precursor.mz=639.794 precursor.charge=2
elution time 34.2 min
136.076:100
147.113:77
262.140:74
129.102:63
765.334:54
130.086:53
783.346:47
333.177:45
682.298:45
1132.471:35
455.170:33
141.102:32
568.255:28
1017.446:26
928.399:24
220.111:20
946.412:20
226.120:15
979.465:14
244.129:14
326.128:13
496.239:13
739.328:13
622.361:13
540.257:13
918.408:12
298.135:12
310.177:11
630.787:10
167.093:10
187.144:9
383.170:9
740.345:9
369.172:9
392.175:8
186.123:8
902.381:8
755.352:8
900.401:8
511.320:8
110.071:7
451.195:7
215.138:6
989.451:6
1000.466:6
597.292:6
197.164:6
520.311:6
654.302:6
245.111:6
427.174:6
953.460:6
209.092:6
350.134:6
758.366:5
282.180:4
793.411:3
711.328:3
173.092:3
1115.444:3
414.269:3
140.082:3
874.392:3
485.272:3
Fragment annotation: imm. H = 110.071; y1-H2O = 129.102; y1-NH3 = 130.086; imm. Y = 136.076; y1 = 147.113; a1 = 167.093; y2-H2O = 244.129; y2-NH3 = 245.111; y2 = 262.140; a2 = 298.135; b2 = 326.128; y3 = 333.177; internal YAD = 350.134; b6-H2O^2 = 383.170; b6^2 = 392.175; a3 = 427.174; b3 = 455.170; y4 = 496.239; a4 = 540.257; b4 = 568.255; y5 = 597.292; p-H2O^2 = 630.787; a5 = 654.302; b5 = 682.298; y6 = 711.328; a6 = 755.352; b6-H2O = 765.334; b6 = 783.346; a7 = 918.408; b7-H2O = 928.399; b7 = 946.412; y8 = 953.460; a8 = 989.451; b8 = 1017.446; b9-NH3 = 1115.444; b9 = 1132.471
Top hit: H[Carbamidomethyl]MELNTYADK (confidence 45%) / [Carbamidomethyl]-HMELNTYADK (confidence 20%) / HM[Carbamidomethyl]ELNTYADK (confidence 10%)
Measured neutral mass: 1277.573 Da

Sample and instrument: Sample species: Drosophila melanogaster. Experimental condition: material: flight muscle. Enzyme used for proteolysis: trypsin. Recorded with HCD fragmentation (instrument: Q Exactive HF).